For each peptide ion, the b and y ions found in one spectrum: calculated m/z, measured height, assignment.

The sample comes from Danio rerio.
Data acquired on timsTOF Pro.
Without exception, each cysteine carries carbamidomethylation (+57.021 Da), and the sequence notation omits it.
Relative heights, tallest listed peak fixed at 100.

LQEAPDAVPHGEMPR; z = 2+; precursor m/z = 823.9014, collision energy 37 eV
242.150 [20] "b2"
272.172 [16] "y2"
371.193 [19] "b3"
403.212 [18] "y3"
442.230 [25] "b4"
539.282 [10] "b5"
589.276 [10] "y5"
654.309 [18] "b6"
725.346 [23] "b7"
726.335 [5] "y6"
823.388 [27] "y7"
824.415 [100] "b8"
921.468 [4] "b9"
993.493 [4] "y9"
1058.526 [4] "b10"
1115.548 [10] "b11"
1205.573 [7] "y11"
1244.591 [17] "b12"
1276.610 [13] "y12"

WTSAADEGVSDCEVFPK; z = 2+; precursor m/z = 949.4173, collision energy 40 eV
244.166 [100] "y2"
288.134 [40] "b2"
375.166 [20] "b3"
391.234 [65] "y3"
446.203 [61] "b4"
490.302 [97] "y4"
517.241 [70] "b5"
619.345 [10] "y5"
632.267 [44] "b6"
761.310 [51] "b7"
779.376 [48] "y6"
818.332 [38] "b8"
894.403 [9] "y7"
917.400 [9] "b9"
981.435 [69] "y8"
1004.432 [9] "b10"
1080.503 [11] "y9"
1119.459 [18] "b11"
1137.525 [46] "y10"
1266.567 [13] "y11"
1381.594 [26] "y12"
1507.601 [33] "b14"
1610.700 [31] "y15"

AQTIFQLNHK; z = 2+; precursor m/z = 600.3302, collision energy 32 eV
200.103 [37] "b2"
284.172 [48] "y2"
301.151 [28] "b3"
398.215 [61] "y3"
414.235 [36] "b4"
511.299 [100] "y4"
561.303 [32] "b5"
639.357 [39] "y5"
786.426 [46] "y6"
899.510 [23] "y7"
1000.557 [9] "y8"

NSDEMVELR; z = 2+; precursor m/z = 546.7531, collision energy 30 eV
288.203 [11] "y2"
317.109 [20] "b3"
417.246 [38] "y3"
446.152 [10] "b4"
516.314 [100] "y4"
577.192 [27] "b5"
647.354 [83] "y5"
676.261 [8] "b6"
776.397 [29] "y6"
891.424 [29] "y7"
978.456 [9] "y8"

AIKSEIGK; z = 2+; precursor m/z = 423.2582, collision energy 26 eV
313.223 [15] "b3"
317.218 [17] "y3"
400.255 [8] "b4"
446.261 [19] "y4"
529.298 [18] "b5"
533.293 [100] "y5"
642.382 [5] "b6"
661.388 [93] "y6"
774.472 [16] "y7"

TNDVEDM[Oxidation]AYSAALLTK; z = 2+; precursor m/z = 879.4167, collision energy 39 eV
248.160 [23] "y2"
331.125 [48] "b3"
361.245 [51] "y3"
430.193 [100] "b4"
474.329 [15] "y4"
545.366 [30] "y5"
559.236 [36] "b5"
616.403 [14] "y6"
674.263 [25] "b6"
703.435 [66] "y7"
821.298 [7] "b7"
866.498 [31] "y8"
892.335 [13] "b8"
937.535 [41] "y9"
1055.399 [38] "b9"
1084.571 [25] "y10"
1142.431 [13] "b10"
1199.598 [9] "y11"
1328.640 [24] "y12"
1397.589 [7] "b13"

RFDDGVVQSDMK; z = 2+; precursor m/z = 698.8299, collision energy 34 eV
278.153 [85] "y2"
304.177 [11] "b2"
393.180 [43] "y3"
419.204 [53] "b3"
480.212 [35] "y4"
534.231 [100] "b4"
591.252 [22] "b5"
608.271 [14] "y5"
690.321 [64] "b6"
707.339 [19] "y6"
789.389 [41] "b7"
806.408 [15] "y7"
863.429 [19] "y8"
917.448 [26] "b8"
978.456 [4] "y9"
1004.480 [12] "b9"
1093.483 [7] "y10"
1119.506 [8] "b10"
1250.547 [3] "b11"

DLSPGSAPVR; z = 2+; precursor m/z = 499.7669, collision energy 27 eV
229.118 [24] "b2"
274.187 [6] "y2"
316.150 [12] "b3"
371.240 [11] "y3"
413.203 [8] "b4"
442.277 [12] "y4"
529.309 [30] "y5"
586.331 [56] "y6"
683.383 [100] "y7"
770.416 [15] "y8"

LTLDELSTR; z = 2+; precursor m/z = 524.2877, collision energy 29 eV
363.199 [74] "y3"
476.283 [100] "y4"
605.325 [26] "y5"
720.352 [86] "y6"
772.409 [21] "b7"
833.436 [53] "y7"
934.484 [26] "y8"

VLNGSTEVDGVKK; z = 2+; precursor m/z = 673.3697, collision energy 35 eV
327.203 [72] "b3"
431.298 [87] "y4"
546.325 [64] "y5"
645.393 [100] "y6"
875.483 [45] "y8"
915.442 [38] "b9"
962.515 [49] "y9"
1019.537 [21] "y10"
1133.580 [92] "y11"

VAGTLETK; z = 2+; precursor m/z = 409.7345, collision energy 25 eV
248.160 [100] "y2"
377.203 [39] "y3"
490.287 [44] "y4"
591.335 [32] "y5"
648.356 [87] "y6"
719.393 [68] "y7"

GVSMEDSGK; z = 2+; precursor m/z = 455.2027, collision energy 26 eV
244.129 [21] "b3"
291.166 [100] "y3"
406.193 [37] "y4"
535.236 [62] "y5"
666.276 [13] "y6"
753.308 [80] "y7"

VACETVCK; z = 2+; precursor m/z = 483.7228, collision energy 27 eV
307.143 [21] "y2"
331.143 [31] "b3"
406.212 [31] "y3"
507.260 [50] "y4"
561.234 [28] "b5"
636.302 [100] "y5"
796.333 [53] "y6"
820.333 [7] "b7"
867.370 [45] "y7"